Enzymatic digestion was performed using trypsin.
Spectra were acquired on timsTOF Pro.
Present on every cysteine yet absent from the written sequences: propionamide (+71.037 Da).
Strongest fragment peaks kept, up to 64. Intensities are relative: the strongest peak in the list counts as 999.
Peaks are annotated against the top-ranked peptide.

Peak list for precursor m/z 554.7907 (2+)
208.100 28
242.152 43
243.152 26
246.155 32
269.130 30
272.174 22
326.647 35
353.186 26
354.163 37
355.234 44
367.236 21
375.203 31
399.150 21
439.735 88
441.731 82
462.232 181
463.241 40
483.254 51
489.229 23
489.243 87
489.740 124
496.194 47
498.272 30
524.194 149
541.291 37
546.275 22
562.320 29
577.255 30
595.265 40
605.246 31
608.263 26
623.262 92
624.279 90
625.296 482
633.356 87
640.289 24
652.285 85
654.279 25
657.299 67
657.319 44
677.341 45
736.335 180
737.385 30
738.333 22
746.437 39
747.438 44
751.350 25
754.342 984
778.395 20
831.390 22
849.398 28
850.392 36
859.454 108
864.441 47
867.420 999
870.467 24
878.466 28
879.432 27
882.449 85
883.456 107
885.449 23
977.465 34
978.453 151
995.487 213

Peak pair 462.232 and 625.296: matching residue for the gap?
Taking the difference yields 163.064, in agreement with tyrosine (Y), residue mass 163.063.

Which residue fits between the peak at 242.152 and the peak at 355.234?
Taking the difference yields 113.082, in agreement with leucine or isoleucine (L/I), residue mass 113.084.

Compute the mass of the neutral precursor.
1107.567 Da, the result of (m/z minus 1.00728) times 2.

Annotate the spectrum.
867.420 [y_7] | 754.342 [y_6] | 625.296 [y_5] | 995.487 [y_8] | 462.232 [y_4] | 736.335 [y_6-H2O] | 978.453 [y_8-NH3] | 489.243 [y_8-H2O++] | 355.234 [b_3] | 242.152 [b_2] | 850.392 [y_7-NH3] | 977.465 [y_8-H2O] | 246.155 [y_2] | 375.203 [y_3] | 849.398 [y_7-H2O] | 608.263 [y_5-NH3] | 546.275 [precursor-NH3++]

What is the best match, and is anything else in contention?
IQLEYSEAR [0.99]

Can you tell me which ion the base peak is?
m/z 867.420: y_7, the last 7 residues (LEYSEAR), charge 1+.

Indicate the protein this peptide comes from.
26S proteasome non-ATPase regulatory subunit 3 (PSMD3, O43242), residues 298 to 306.